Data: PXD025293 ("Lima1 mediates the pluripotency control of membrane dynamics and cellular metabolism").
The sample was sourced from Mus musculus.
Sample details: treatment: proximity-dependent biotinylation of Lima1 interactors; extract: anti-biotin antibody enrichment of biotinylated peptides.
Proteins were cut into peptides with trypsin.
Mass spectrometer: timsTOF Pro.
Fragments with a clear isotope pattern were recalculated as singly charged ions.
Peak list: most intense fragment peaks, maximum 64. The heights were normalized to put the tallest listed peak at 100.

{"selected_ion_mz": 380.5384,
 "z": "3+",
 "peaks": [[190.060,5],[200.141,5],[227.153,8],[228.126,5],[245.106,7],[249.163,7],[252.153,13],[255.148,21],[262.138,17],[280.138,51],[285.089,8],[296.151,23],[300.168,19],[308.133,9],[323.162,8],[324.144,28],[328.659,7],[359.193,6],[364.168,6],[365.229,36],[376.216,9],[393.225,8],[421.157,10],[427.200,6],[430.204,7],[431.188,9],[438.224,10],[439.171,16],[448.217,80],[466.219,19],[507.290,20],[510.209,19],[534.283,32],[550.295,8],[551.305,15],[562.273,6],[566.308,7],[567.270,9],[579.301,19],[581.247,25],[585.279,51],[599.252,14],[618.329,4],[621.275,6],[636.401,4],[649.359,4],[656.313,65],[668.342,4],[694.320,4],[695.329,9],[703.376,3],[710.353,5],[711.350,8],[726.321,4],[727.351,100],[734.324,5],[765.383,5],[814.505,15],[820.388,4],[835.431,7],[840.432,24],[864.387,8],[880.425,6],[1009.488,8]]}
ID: IWLAAHWDK
Assignment confidence: 99%
Mods: none
Calculated monoisotopic mass: 1138.5924 Da
Mass error: +0.9 ppm
Intensity explained: 51%
Bonds covered: 6 of 8
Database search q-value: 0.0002
Source protein: Double-strand-break repair protein rad21 homolog (Rad21, Q61550)
Residues: 17-25
Stretches of unproven order: I1-W2, D8-K9
Fragment ions: 262.14 (y2), 448.22 (y3), 585.28 (y4), 656.31 (y5), 328.66 (y5++), 727.35 (y6), 840.43 (y7), 300.17 (b2), 430.20 (y3-H2O), 431.19 (y3-NH3), 567.27 (y4-H2O), 1009.49 (y8-NH3), 280.14 (internal AAH), 393.23 (internal LAAH), 439.17 (internal HWD), 466.22 (internal AAHW), 510.21 (internal AHWD)